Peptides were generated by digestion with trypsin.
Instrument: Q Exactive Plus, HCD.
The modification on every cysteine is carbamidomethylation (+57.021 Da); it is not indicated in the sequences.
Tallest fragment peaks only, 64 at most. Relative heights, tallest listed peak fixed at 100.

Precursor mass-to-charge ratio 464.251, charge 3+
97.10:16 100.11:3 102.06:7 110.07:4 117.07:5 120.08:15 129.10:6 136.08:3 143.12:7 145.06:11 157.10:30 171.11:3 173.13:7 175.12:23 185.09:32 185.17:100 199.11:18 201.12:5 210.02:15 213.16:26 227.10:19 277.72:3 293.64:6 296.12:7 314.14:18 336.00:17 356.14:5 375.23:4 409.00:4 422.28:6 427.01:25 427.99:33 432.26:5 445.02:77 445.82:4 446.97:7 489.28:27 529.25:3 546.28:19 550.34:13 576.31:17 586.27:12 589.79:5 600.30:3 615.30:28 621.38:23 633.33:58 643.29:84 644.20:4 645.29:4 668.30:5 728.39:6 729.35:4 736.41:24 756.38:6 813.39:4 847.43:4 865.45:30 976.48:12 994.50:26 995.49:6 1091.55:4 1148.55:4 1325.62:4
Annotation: 185.17 a2+; 865.45 y7+; 994.50 y8+; 213.16 b2+; 736.41 y6+; 621.38 y5+; 546.28 y9++; 314.14 int SPE; 550.34 y4+; 976.48 y8-H2O+; 102.06 imm E; 296.12 int SPE-H2O; 422.28 y3+; 589.79 y10++; 356.14 int PEE; 1091.55 y9+; 847.43 y7-H2O+
Potential peptides:
1. VISPEEDAQTR[+10.0083]K[+8.0142], probability 99%
Modifications: a heavy SILAC label on R11 and a heavy SILAC label on K12; Calculated mass: 1389.7219 Da; Explained intensity: 32%; Cleavages seen: 8 of 11; Neutral mass: 1389.731 Da; Residues the ladder does not order: V1-I2, T10-K12